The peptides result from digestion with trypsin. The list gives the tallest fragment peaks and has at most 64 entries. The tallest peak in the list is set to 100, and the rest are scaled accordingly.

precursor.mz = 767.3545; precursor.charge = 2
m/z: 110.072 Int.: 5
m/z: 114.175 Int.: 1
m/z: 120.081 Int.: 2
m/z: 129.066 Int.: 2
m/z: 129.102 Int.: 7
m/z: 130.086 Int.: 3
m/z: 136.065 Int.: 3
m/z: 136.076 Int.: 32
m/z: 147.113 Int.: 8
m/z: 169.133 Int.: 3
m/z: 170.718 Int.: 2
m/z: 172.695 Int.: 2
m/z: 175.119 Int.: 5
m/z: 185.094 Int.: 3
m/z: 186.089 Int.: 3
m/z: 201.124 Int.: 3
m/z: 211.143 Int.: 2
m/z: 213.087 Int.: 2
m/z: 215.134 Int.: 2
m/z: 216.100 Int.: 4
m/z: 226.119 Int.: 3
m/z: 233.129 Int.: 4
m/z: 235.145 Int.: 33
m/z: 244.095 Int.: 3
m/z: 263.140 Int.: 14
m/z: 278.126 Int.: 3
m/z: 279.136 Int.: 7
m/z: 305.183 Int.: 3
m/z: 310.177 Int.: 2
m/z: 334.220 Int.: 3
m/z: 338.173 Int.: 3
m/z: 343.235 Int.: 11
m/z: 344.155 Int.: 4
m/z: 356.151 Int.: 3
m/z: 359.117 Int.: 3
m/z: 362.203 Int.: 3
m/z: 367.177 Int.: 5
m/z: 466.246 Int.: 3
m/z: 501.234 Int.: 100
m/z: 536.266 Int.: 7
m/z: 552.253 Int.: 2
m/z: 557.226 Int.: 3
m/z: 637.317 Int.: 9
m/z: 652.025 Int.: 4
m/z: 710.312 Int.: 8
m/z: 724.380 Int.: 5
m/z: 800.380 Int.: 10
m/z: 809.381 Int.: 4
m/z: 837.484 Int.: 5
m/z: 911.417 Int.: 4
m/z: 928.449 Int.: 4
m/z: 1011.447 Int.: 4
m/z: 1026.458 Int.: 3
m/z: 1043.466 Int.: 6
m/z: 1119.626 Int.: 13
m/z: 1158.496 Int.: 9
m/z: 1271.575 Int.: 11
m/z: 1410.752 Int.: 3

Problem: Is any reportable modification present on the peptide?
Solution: No, nothing to report.

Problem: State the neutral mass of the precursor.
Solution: From (m/z − 1.00728) × 2 we get 1532.694 Da.

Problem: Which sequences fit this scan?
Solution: YVLDDQYTSSGGTK, probability 0.99

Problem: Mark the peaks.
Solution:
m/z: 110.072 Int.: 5 [unassigned]
m/z: 114.175 Int.: 1 [unassigned]
m/z: 120.081 Int.: 2 [unassigned]
m/z: 129.066 Int.: 2 [unassigned]
m/z: 129.102 Int.: 7 [y1-H2O]
m/z: 130.086 Int.: 3 [y1-NH3]
m/z: 136.065 Int.: 3 [unassigned]
m/z: 136.076 Int.: 32 [imm Y]
m/z: 147.113 Int.: 8 [y1]
m/z: 169.133 Int.: 3 [unassigned]
m/z: 170.718 Int.: 2 [unassigned]
m/z: 172.695 Int.: 2 [unassigned]
m/z: 175.119 Int.: 5 [unassigned]
m/z: 185.094 Int.: 3 [unassigned]
m/z: 186.089 Int.: 3 [unassigned]
m/z: 201.124 Int.: 3 [unassigned]
m/z: 211.143 Int.: 2 [unassigned]
m/z: 213.087 Int.: 2 [unassigned]
m/z: 215.134 Int.: 2 [unassigned]
m/z: 216.100 Int.: 4 [GGT internal]
m/z: 226.119 Int.: 3 [unassigned]
m/z: 233.129 Int.: 4 [unassigned]
m/z: 235.145 Int.: 33 [a2]
m/z: 244.095 Int.: 3 [unassigned]
m/z: 263.140 Int.: 14 [b2]
m/z: 278.126 Int.: 3 [unassigned]
m/z: 279.136 Int.: 7 [unassigned]
m/z: 305.183 Int.: 3 [y3]
m/z: 310.177 Int.: 2 [unassigned]
m/z: 334.220 Int.: 3 [unassigned]
m/z: 338.173 Int.: 3 [unassigned]
m/z: 343.235 Int.: 11 [unassigned]
m/z: 344.155 Int.: 4 [unassigned]
m/z: 356.151 Int.: 3 [unassigned]
m/z: 359.117 Int.: 3 [unassigned]
m/z: 362.203 Int.: 3 [y4]
m/z: 367.177 Int.: 5 [unassigned]
m/z: 466.246 Int.: 3 [unassigned]
m/z: 501.234 Int.: 100 [unassigned]
m/z: 536.266 Int.: 7 [y6]
m/z: 552.253 Int.: 2 [unassigned]
m/z: 557.226 Int.: 3 [unassigned]
m/z: 637.317 Int.: 9 [y7]
m/z: 652.025 Int.: 4 [unassigned]
m/z: 710.312 Int.: 8 [unassigned]
m/z: 724.380 Int.: 5 [unassigned]
m/z: 800.380 Int.: 10 [y8]
m/z: 809.381 Int.: 4 [unassigned]
m/z: 837.484 Int.: 5 [unassigned]
m/z: 911.417 Int.: 4 [y9-NH3]
m/z: 928.449 Int.: 4 [y9]
m/z: 1011.447 Int.: 4 [unassigned]
m/z: 1026.458 Int.: 3 [unassigned]
m/z: 1043.466 Int.: 6 [y10]
m/z: 1119.626 Int.: 13 [unassigned]
m/z: 1158.496 Int.: 9 [y11]
m/z: 1271.575 Int.: 11 [y12]
m/z: 1410.752 Int.: 3 [unassigned]